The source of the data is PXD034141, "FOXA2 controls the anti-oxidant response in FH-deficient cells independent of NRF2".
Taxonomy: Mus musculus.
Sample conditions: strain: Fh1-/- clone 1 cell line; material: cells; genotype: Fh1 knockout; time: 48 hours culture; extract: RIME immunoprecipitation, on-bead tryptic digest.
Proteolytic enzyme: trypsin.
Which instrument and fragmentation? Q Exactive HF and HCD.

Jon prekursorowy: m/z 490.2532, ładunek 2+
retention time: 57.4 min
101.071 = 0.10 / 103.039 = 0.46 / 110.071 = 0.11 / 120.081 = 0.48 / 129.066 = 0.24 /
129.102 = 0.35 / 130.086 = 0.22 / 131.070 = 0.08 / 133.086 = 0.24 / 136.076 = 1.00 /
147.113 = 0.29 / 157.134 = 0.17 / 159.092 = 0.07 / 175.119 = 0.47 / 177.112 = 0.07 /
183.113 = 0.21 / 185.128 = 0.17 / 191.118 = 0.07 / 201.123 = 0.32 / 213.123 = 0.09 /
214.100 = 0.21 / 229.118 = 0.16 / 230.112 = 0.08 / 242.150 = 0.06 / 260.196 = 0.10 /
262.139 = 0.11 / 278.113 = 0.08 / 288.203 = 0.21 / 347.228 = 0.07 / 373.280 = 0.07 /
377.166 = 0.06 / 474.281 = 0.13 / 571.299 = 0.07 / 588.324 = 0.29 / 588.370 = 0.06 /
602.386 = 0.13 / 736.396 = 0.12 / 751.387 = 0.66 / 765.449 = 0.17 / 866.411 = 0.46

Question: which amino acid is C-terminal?
R = arginine.

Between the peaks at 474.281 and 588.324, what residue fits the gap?
Measured gap 114.043 versus residue mass 114.043: a match to asparagine (N).

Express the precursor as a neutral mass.
Neutral mass: 978.492 Da; formula: (m/z − 1.00728) × 2.

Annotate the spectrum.
- imm Y, 136.076
- imm W, 159.092
- y1, 175.119
- a2, 201.123
- b2, 229.118
- YN internal, 278.113
- y2, 288.203
- y3, 474.281
- y4-NH3, 571.299
- y4, 588.324
- y5, 751.387
- y6, 866.411

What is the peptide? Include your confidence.
LDYNWLR
Assignment confidence: 0.99

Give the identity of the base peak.
m/z 136.076 = imm Y; the immonium ion of tyrosine.